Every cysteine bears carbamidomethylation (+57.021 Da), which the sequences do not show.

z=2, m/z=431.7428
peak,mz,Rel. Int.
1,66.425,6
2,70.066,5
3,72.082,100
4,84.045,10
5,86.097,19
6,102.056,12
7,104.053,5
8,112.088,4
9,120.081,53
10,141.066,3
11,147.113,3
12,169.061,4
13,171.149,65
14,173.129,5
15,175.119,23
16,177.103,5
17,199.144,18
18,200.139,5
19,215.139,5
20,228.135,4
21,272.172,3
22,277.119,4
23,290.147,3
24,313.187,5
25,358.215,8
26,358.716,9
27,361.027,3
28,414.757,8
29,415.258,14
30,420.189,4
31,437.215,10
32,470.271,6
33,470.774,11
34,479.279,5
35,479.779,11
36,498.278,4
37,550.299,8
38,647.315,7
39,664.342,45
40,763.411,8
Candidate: VVNLFDR
How sure: 99%
Runners-up: -
Calculated mass: 861.4709 Da
Precursor mass error: +0.2 ppm
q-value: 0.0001
From protein: TonB-dependent receptor (Pden_4382, A1BAA2)
Residues the ladder does not order: none
What each peak is: imm. V 72.082 | imm. L/I 86.097 | imm. R-17 112.088 | imm. F 120.081 | a2 171.149 | y1 175.119 | b2 199.144 | int(NL-28) 200.139 | int(NL) 228.135 | y2 290.147 | b3 313.187 | y3-17 420.189 | y3 437.215 | y4 550.299 | y5-17 647.315 | y5 664.342 | y6 763.411

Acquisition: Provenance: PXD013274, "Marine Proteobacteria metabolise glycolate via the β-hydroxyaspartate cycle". Material from Paracoccus denitrificans PD1222 was analysed. Sample conditions: strain: PD1222; material: cells; time: mid-exponential phase; extract: SDS lysate, tryptic peptides (SP3). Proteins were proteolysed with trypsin. The experiment used Q Exactive as its mass spectrometer.